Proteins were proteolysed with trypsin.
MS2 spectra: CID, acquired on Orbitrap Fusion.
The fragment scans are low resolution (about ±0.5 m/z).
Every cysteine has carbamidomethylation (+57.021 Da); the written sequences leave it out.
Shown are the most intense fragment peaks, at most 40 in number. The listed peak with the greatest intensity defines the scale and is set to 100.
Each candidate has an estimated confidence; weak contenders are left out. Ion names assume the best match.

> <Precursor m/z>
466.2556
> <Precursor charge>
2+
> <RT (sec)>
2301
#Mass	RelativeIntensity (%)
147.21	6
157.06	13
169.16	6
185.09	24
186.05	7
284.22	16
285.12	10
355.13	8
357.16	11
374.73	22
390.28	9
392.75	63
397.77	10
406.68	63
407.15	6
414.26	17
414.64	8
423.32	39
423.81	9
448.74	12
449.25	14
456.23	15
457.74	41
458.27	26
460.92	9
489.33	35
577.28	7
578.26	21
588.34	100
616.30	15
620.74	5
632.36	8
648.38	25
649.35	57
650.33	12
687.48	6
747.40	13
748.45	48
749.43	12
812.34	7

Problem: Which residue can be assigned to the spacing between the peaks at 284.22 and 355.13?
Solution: The peaks are 70.91 apart, matching alanine (A) with residue mass 71.04.

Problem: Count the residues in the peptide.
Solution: 9 amino acid residues.

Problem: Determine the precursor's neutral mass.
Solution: It is 930.497 Da, since (m/z − 1.00728) × 2 gives that value.

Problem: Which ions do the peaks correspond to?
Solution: 147.21 -> y1 +K | 577.28 -> y5 | 648.38 -> y6 +A | 747.40 -> y7 +V | 185.09 -> b2 +SP | 284.22 -> b3 +V | 355.13 -> b4 +A | 157.06 -> a2 | 457.74 -> prec-H2O^2

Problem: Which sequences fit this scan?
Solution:
1) SPVADLTTK, very high, 98%